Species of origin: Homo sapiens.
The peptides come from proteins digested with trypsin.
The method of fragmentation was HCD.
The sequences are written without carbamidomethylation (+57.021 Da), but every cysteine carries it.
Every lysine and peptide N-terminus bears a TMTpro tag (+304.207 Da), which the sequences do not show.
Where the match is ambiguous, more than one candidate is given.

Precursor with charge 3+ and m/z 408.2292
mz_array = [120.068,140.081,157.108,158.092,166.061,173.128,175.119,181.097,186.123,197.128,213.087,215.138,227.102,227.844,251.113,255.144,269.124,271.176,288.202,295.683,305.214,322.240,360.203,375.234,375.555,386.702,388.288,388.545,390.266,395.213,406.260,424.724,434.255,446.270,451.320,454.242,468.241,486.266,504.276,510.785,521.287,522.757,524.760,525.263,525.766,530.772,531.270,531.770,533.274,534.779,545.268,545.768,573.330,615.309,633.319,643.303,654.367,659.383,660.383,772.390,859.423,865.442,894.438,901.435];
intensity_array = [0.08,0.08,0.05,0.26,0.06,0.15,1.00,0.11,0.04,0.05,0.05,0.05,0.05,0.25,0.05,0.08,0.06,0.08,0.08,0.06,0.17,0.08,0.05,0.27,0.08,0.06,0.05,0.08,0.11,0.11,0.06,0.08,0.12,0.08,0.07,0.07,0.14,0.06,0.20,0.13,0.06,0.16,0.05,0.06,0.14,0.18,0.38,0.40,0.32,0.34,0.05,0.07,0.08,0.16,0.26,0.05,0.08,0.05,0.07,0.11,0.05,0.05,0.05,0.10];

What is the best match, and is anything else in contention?
* EREESLR 0.99

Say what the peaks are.
175.119: y1, 375.234: y3, 633.319: y5, 158.092: y1-NH3, 504.276: y4, 305.214: cleaved tag, 615.309: y5-H2O, 468.241: b5^2+, 434.255: b1, 772.390: y6-NH3, 395.213: y6^2+, 271.176: y2-NH3, 424.724: b4^2+, 288.202: y2, 573.330: b2-NH3, 486.266: y4-H2O, 386.702: y6-NH3^2+, 406.260: a1, 295.683: b2^2+, 157.108: y1-H2O, 360.203: b3^2+

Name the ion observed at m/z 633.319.
The peak at m/z 633.319 comes from y5, that is, the last 5 residues (EESLR), charge 1+.